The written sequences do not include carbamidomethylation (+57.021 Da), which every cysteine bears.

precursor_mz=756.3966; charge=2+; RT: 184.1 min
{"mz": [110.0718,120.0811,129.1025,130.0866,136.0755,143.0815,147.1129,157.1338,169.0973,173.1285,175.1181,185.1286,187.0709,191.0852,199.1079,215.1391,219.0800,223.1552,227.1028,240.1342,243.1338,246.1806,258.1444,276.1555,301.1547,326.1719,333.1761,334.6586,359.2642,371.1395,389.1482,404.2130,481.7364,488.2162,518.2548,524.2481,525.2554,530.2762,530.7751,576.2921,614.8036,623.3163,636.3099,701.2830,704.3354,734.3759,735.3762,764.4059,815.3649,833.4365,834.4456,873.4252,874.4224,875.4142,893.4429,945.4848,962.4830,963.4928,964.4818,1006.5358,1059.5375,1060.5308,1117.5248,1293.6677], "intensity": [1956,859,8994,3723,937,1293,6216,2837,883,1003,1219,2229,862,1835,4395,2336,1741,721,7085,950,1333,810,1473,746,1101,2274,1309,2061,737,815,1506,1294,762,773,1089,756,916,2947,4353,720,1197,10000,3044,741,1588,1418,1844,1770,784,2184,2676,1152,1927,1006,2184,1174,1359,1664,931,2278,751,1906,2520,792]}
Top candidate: SMSTVIEKPSGGYR (fairly high)
Elemental formula: C64H106N18O22S | Error: +22.3 ppm | Matched intensity: 19% | Bond coverage: 7 of 13 | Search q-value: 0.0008 | Stretches of unproven order: S1-M2, S3-V5, P9-S10, G11-Y13
Assignments:
136.0755  immonium Y
175.1181  y1
191.0852  a2
219.0800  b2
389.1482  b4-H2O
488.2162  b5-H2O
530.7751  b10^2
636.3099  y6
764.4059  y7
893.4429  y8
1006.5358  y9
1060.5308  b10
1293.6677  y12

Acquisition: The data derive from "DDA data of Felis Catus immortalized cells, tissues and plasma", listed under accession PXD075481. Taxonomy: Felis catus. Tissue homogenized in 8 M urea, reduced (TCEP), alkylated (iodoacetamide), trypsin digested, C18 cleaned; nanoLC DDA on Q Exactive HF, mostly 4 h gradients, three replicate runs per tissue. Sample conditions: material: brain tissue; health: healthy. Digestion of the proteins employed trypsin. Measured on Q Exactive HF (HCD).